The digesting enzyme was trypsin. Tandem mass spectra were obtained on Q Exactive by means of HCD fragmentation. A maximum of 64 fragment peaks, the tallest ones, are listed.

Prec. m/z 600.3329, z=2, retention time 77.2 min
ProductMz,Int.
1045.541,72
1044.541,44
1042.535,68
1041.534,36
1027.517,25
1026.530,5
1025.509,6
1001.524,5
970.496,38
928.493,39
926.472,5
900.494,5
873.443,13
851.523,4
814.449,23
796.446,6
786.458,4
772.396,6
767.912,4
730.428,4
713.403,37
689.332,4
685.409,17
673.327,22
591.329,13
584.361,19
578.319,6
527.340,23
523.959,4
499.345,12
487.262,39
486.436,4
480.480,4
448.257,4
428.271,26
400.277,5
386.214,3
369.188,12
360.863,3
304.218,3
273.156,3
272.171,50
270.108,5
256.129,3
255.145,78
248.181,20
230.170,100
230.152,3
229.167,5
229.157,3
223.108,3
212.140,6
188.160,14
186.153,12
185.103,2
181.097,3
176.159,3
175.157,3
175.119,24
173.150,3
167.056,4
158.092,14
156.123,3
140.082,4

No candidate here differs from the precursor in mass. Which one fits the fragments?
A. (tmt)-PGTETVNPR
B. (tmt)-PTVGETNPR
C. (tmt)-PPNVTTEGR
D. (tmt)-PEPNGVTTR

Answer: B ((tmt)-PTVGETNPR). Per candidate, the matched b and y ions number 6 for A, 13 for B, 2 for C and 2 for D.

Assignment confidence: near certain
Marked peaks: {"230.170": "whole tag", "255.145": "y2-NH3", "272.171": "y2", "928.493": "b7", "487.262": "y4", "713.403": "b5", "428.271": "b2", "175.119": "y1", "527.340": "b3", "814.449": "b6", "673.327": "y6", "584.361": "b4", "685.409": "a5", "158.092": "y1-NH3", "591.329": "precursor-H2O^2", "873.443": "y8", "499.345": "a3", "369.188": "y3-NH3", "772.396": "y7", "796.446": "b6-H2O", "400.277": "a2", "900.494": "a7", "786.458": "a6", "386.214": "y3"}